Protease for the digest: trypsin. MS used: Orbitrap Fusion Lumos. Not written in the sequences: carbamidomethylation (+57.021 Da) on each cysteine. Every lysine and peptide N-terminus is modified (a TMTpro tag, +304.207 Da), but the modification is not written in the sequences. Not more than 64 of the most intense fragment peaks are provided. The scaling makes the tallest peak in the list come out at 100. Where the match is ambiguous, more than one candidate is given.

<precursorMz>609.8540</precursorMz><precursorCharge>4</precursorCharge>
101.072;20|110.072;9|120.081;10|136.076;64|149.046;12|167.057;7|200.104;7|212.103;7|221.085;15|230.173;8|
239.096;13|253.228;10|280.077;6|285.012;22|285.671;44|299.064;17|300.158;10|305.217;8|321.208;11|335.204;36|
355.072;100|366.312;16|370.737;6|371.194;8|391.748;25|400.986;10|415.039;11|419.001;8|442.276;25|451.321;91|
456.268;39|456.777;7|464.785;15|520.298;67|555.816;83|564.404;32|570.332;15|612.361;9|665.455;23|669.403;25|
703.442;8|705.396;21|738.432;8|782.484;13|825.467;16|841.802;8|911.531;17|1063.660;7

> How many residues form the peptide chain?
It has 16 residues.

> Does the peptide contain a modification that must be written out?
No reportable modification.

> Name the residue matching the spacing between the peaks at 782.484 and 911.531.
Gap of 129.047 observed, consistent with residue mass 129.043 for glutamate (E).

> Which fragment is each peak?
101.072 imm Q, 110.072 imm H, 136.076 imm Y, 200.104 QA internal, 285.671 b(2)^2+, 300.158 LAD internal, 305.217 intact tag, 335.204 b(3)^2+, 371.194 LEQ internal, 391.748 b(4)^2+, 442.276 b(1), 451.321 y(1), 456.268 b(5)^2+, 520.298 b(6)^2+, 555.816 b(7)^2+, 564.404 y(2), 570.332 b(2), 612.361 b(8)^2+, 665.455 y(3), 669.403 b(3), 705.396 b(10)^2+, 782.484 b(4), 911.531 b(5)

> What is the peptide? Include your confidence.
1. HQVLEQALADYAQTIK | 99%